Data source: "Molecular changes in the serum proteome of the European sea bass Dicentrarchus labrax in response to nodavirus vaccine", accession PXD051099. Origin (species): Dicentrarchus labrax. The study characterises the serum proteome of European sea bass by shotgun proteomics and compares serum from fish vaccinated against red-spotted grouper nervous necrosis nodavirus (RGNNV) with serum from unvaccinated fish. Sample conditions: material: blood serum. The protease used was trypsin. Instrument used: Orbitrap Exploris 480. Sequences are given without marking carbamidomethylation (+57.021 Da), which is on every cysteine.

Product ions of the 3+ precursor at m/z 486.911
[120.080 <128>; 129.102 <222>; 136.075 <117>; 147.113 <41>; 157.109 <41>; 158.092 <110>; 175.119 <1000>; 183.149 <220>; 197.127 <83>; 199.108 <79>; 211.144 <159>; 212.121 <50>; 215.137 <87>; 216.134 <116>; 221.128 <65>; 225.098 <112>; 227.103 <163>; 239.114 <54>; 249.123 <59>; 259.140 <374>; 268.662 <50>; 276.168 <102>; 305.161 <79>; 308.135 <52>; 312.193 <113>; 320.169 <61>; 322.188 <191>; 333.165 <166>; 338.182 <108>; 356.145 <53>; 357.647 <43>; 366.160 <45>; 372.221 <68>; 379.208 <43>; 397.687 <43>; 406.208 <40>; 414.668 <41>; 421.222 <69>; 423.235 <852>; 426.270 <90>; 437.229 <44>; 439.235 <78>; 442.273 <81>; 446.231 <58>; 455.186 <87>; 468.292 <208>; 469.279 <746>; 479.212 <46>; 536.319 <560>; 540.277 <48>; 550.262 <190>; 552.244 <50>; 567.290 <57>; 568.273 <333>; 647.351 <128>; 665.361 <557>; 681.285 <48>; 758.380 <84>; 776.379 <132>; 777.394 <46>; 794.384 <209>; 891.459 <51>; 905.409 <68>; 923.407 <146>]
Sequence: ISHTQ[Deamidated]PEEITFR (high)
Formula: C64H99N17O22; Bonds covered: 8 of 11; Species: Dicentrarchus labrax; Neutral mass: 1457.711 Da; Stretches of unproven order: I1-H3, T4-Q5
Peak identities: 120.080 is imm. F, 157.109 is y1-H2O, 158.092 is y1-NH3, 175.119 is y1, 197.127 is internal-IT-H2O, 199.108 is internal-Q[Deamidated]P-CO, 212.121 is y3^2, 215.137 is internal-IT, 221.128 is internal-TF-CO, 225.098 is internal-SH, 227.103 is internal-Q[Deamidated]P, 239.114 is internal-HT, 249.123 is internal-TF, 268.662 is y4^2, 305.161 is y2-NH3, 320.169 is b3-H2O, 322.188 is y2, 333.165 is b6^2, 338.182 is b3, 356.145 is internal-Q[Deamidated]PE, 397.687 is b7^2, 406.208 is y3-NH3, 421.222 is b4-H2O, 423.235 is y3, 437.229 is y7-H2O^2, 446.231 is y7^2, 455.186 is internal-SHTQ[Deamidated], 536.319 is y4, 540.277 is a5, 550.262 is b5-H2O, 568.273 is b5, 647.351 is y5-H2O, 665.361 is y5, 891.459 is y7, 923.407 is b8